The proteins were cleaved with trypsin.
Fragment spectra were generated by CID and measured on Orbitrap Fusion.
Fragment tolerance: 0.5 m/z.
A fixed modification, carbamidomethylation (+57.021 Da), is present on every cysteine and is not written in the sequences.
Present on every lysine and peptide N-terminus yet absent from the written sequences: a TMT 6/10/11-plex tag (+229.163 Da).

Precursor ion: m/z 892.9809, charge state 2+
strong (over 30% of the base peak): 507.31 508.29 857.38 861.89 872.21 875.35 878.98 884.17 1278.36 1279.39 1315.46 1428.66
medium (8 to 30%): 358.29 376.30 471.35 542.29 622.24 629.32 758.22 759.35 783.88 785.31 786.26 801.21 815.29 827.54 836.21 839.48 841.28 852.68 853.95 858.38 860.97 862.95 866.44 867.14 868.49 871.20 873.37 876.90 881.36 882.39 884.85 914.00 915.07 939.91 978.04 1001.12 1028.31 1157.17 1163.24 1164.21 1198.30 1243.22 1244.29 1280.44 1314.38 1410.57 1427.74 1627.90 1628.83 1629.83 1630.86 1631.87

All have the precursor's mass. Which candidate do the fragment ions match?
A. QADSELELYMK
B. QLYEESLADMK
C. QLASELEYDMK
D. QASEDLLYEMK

Which one? C, QLASELEYDMK. The b and y ion matches total 7 for A, 9 for B, 16 for C and 6 for D.

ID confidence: 99%
Identified fragments:
* 358.29 = b1 or y1-H2O
* 376.30 = y1
* 471.35 = b2
* 507.31 = y2
* 508.29 = y2 M+1
* 542.29 = b3
* 622.24 = y3
* 629.32 = b4
* 758.22 = b5
* 759.35 = b5 M+1
* 785.31 = y4
* 871.20 = b6
* 884.17 = parent-H2O^2
* 1243.22 = y8
* 1278.36 = b9
* 1314.38 = y9
* 1410.57 = y10-NH3
* 1427.74 = y10